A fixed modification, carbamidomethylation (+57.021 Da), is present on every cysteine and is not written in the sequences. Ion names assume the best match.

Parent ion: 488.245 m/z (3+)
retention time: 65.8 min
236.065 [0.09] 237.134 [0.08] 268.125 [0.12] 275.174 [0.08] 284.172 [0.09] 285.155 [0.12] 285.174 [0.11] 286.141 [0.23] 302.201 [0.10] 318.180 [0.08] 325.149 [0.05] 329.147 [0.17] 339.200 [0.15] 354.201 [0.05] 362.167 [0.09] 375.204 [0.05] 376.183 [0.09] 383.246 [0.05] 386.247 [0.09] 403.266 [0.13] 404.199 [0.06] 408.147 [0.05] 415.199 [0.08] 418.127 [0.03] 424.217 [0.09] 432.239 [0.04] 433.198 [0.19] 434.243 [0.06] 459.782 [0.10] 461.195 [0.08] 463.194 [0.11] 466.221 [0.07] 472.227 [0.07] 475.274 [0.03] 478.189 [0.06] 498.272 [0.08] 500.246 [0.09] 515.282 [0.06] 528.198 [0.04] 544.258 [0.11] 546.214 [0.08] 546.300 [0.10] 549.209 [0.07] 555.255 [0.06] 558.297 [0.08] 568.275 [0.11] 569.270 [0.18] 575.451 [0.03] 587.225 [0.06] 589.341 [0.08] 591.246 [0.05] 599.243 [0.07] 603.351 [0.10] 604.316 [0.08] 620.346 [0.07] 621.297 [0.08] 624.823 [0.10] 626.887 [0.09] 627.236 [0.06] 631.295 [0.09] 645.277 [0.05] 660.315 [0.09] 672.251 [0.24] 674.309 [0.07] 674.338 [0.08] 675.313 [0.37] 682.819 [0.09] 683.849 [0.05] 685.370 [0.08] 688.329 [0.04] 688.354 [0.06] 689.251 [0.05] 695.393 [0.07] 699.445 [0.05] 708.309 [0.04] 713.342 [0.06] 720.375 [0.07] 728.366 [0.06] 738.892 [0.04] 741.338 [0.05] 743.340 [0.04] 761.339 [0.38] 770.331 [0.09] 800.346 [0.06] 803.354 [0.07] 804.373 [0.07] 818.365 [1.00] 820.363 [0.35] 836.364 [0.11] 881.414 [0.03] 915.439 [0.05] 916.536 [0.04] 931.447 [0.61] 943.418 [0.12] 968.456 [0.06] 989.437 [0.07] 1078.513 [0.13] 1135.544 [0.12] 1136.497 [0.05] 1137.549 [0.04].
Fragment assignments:
284.172	y2
286.141	internal DLG
318.180	internal LGF
329.147	y5-NH3^2
375.204	internal GFIG
383.246	y3
466.221	y8^2
568.275	y10^2
624.823	y11^2
674.309	y5
743.340	y6-H2O
761.339	y6
800.346	y7-H2O
818.365	y7
931.447	y8
1078.513	y9
1135.544	y10
Ranked matches: {"VDLGFIGSCMVHK": "confident, 99%"}
Precursor neutral mass: 1461.713 Da | Order taken from the database: V1-D2, C9-M10, H12-K13

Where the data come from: Sample species: Flavobacterium johnsoniae. Proteins were digested with trypsin. Spectrometer: timsTOF Pro.